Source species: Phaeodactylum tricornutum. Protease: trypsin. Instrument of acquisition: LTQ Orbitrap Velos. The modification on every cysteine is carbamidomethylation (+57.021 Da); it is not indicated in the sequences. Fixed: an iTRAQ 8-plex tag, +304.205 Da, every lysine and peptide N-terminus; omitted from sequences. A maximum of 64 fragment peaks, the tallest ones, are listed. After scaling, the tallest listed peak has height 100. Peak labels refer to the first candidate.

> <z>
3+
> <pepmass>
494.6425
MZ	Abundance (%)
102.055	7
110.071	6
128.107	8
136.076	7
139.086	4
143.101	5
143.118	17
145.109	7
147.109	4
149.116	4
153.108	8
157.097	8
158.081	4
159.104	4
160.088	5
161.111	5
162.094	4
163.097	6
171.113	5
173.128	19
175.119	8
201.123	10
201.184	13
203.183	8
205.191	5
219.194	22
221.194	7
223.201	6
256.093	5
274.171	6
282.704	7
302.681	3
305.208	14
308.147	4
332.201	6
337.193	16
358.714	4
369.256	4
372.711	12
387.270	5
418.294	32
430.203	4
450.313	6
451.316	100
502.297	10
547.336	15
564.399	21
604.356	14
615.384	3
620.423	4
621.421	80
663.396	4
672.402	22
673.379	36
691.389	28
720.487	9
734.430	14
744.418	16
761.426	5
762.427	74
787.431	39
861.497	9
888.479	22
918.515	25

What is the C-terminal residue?
Residue: lysine (K).

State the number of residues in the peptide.
9 amino acid residues.

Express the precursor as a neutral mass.
The neutral mass is 1480.906 Da, from (m/z − 1.00728) × 3.

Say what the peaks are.
Imm-E: 102.055
int AV-CO: 143.118
int VG: 157.097
int AV: 171.113
y2++: 282.704
b1: 418.294
y1: 451.316
b2: 547.336
y2: 564.399
b3: 604.356
y3: 621.421
a4: 663.396
b4-H2O: 673.379
b4: 691.389
y4: 720.487
a5: 734.430
b5-H2O: 744.418
b5: 762.427
b6: 861.497
b7: 918.515

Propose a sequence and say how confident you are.
- IEGSAVGLK 0.99

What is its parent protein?
Glycerol-3-phosphate o-acyltransferase (GPT1, B7G3Q6), residues 94 to 102.